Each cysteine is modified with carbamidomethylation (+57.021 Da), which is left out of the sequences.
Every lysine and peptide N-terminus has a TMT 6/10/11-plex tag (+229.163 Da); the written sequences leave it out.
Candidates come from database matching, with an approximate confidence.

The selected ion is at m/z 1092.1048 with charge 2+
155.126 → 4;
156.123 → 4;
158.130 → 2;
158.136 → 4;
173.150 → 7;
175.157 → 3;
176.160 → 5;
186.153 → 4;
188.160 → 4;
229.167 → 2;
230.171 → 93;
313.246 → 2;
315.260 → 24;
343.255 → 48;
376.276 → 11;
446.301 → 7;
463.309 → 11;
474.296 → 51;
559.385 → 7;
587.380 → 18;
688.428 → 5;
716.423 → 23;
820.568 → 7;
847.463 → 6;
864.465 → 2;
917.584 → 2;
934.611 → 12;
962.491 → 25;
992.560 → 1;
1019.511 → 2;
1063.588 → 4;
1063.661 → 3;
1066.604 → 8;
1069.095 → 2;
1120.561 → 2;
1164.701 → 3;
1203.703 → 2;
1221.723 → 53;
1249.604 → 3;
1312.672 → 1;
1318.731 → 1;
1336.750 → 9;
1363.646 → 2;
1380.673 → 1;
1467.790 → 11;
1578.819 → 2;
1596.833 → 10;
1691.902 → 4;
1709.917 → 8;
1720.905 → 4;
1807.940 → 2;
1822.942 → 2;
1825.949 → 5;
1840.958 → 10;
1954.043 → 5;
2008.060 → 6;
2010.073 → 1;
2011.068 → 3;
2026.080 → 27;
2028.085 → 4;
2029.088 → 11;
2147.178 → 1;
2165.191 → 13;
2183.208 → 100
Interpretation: LMIEMDGTENKSK
Estimated confidence: almost certain
Modifications: only the fixed ones | Calculated mass: 2182.1946 Da | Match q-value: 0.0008 | Neutral mass: 2182.195 Da
Matched peaks: tag ion = 230.171; a1 = 315.260; b1 = 343.255; y1 = 376.276; a2 = 446.301; y2 = 463.309; b2 = 474.296; a3 = 559.385; b3 = 587.380; a4 = 688.428; b4 = 716.423; y3 = 820.568; b5 = 847.463; y4-17 = 917.584; y4 = 934.611; b6 = 962.491; b7 = 1019.511; y5 = 1063.661; b8 = 1120.561; y6 = 1164.701; y7-18 = 1203.703; y7 = 1221.723; b9 = 1249.604; y8-18 = 1318.731; y8 = 1336.750; b10 = 1363.646; y9 = 1467.790; y10-18 = 1578.819; y10 = 1596.833; y11-18 = 1691.902; y11 = 1709.917; b11 = 1720.905; b12 = 1807.940; y12-18 = 1822.942; y12 = 1840.958; parent = 2183.208

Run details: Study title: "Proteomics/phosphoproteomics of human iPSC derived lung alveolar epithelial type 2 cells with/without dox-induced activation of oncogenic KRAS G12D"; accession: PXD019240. The analysed material came from Homo sapiens. Recorded for this sample: strain: iPSC line with NKX2-1 GFP and SFTPC tdTomato reporters; material: iPSC-derived alveolar epithelial type 2 cells; genotype: doxycycline-inducible KRAS G12D in AAVS1; extract: whole proteome; tmt mix: doxycycline vs vehicle. The protein sample was treated with trypsin for digestion. Instrument | Q Exactive HF-X. The peak lists were processed by MaxQuant, which moves fragments of known charge to their 1+ m/z.